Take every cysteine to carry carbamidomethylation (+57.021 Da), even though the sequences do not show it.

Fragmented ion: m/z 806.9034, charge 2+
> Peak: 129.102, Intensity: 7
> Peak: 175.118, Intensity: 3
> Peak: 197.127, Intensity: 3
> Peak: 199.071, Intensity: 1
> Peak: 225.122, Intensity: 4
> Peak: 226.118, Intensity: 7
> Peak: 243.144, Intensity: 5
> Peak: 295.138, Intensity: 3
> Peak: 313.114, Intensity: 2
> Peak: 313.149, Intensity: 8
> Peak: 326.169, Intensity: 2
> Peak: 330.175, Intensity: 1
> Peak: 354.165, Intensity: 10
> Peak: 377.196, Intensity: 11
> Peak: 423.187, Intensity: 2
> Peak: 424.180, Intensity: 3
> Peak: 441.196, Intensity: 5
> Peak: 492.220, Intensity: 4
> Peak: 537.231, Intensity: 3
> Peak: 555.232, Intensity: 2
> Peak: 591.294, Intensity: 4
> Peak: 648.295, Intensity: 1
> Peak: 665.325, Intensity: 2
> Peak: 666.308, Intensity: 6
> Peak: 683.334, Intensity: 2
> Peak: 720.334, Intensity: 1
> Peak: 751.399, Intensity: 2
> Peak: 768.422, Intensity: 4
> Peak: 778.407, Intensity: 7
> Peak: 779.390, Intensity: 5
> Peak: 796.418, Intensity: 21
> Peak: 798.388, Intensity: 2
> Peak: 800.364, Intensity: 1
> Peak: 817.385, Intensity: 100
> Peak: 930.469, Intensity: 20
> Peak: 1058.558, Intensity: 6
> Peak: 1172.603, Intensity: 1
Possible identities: {"[Gln->pyro-Glu]-QLESNKIPEVDMAR": 0.99}
PTMs: cyclisation to pyroglutamate on the N-terminus
Monoisotopic mass: 1611.7927 Da
Error: -0.3 ppm
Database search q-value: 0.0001
Precursor neutral mass: 1611.792 Da
Order not fixed by the main ion series: Q1-L2, M12-A13
Annotated peaks:
- y1, 175.118
- y3, 377.196
- y4, 492.220
- y5, 591.294
- y6, 720.334
- y7, 817.385
- y8, 930.469
- y9, 1058.558
- y10, 1172.603
- b2, 225.122
- b3, 354.165
- b4, 441.196
- b5, 555.232
- b6, 683.334
- b7, 796.418
- y7-17, 800.364
- b4-18, 423.187
- b5-18, 537.231
- b6-18, 665.325
- b6-17, 666.308
- b7-18, 778.407
- b7-17, 779.390
- a2, 197.127
- a3, 326.169
- a7, 768.422
- prec-17(2+), 798.388
- NK internal, 243.144
- SNK internal, 330.175

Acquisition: The protein sample was treated with trypsin for digestion. The instrument used was Q Exactive Plus.